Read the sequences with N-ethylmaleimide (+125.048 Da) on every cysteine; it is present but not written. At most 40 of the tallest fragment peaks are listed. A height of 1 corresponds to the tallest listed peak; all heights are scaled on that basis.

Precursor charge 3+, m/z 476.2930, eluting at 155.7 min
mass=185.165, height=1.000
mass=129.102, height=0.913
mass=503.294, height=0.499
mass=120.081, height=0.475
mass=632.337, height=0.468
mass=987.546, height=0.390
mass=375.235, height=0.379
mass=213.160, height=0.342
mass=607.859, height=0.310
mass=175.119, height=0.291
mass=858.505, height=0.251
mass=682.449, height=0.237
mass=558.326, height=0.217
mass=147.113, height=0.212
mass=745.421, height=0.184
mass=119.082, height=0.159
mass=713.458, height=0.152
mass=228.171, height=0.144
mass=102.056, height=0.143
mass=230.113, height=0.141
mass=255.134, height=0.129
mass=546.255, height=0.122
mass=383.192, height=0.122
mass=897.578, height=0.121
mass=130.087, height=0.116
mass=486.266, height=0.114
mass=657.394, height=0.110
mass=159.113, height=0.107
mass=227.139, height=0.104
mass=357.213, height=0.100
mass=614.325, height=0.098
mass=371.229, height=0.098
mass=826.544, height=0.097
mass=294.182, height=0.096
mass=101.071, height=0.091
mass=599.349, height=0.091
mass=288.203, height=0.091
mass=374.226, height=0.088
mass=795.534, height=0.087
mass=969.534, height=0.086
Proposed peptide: LVVKELLEQSLR
Assignment confidence: secure
Precursor mass error: +1.2 ppm
Explained intensity: 65%
Cleavages seen: 11 of 11
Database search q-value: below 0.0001
Order taken from the database: none
Labelled peaks: 101.071 immonium Q | 102.056 immonium E | 175.119 y1 | 185.165 a2 | 213.160 b2 | 228.171 internal VK | 288.203 y2 | 357.213 internal VKE | 371.229 internal KEL | 375.235 y3 | 486.266 y4-NH3 | 503.294 y4 | 558.326 y9++ | 599.349 y10-NH3++ | 607.859 y10++ | 614.325 y5-H2O | 632.337 y5 | 657.394 y11++ | 682.449 b6 | 745.421 y6 | 795.534 b7 | 858.505 y7 | 969.534 y8-H2O | 987.546 y8

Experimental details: Material from Drosophila melanogaster was analysed. Experimental condition: strain: S2R+; material: cells; genotype: control knockdown (lacZ dsRNA). Proteins were subjected to digestion with trypsin. Note that the data were acquired on Q Exactive Plus with HCD fragmentation.